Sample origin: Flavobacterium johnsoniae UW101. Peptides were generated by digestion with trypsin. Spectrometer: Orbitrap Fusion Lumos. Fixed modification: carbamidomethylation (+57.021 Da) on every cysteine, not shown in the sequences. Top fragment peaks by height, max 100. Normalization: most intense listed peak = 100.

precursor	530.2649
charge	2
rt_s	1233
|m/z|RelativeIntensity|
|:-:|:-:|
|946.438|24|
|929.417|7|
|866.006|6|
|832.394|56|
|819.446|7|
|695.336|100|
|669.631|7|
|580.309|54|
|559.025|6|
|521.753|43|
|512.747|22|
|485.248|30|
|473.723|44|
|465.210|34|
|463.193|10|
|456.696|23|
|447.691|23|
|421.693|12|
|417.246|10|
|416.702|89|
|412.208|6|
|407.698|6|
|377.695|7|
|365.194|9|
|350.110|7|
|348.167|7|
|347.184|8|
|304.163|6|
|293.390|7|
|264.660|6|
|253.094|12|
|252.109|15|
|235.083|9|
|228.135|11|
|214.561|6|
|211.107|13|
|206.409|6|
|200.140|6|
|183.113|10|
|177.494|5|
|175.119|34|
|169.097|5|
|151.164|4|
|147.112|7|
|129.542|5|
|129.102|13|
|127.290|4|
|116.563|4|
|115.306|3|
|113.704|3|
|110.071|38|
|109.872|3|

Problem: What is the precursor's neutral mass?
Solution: A neutral mass of 1058.515 Da follows from (m/z − 1.00728) × 2.

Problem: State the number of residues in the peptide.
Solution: A total of 8 residues.

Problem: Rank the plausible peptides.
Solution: INHDYIER
Certainty: confident
Alternatives: none close

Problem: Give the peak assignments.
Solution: 175.119 -> y1, 304.163 -> y2, 417.246 -> y3, 580.309 -> y4, 695.336 -> y5, 832.394 -> y6, 416.702 -> y6(2+), 946.438 -> y7, 473.723 -> y7(2+), 228.135 -> b2, 365.194 -> b3, 407.698 -> y6-H2O(2+), 929.417 -> y7-NH3, 465.210 -> y7-NH3(2+), 211.107 -> b2-NH3, 347.184 -> b3-H2O, 463.193 -> b4-NH3, 200.140 -> a2, 521.753 -> precursor-NH3(2+), 252.109 -> internal NH, 253.094 -> internal HD, 110.071 -> H immonium

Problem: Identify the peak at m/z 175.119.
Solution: m/z 175.119, ion y1, the last residue (R), charge 1+.

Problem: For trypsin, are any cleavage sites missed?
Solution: It has none.

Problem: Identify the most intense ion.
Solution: Peak at m/z 695.336, assigned y5: the last 5 residues (DYIER), charge 1+.

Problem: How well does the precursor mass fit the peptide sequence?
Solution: The calculated m/z is 530.2645, so the error is +0.7 ppm.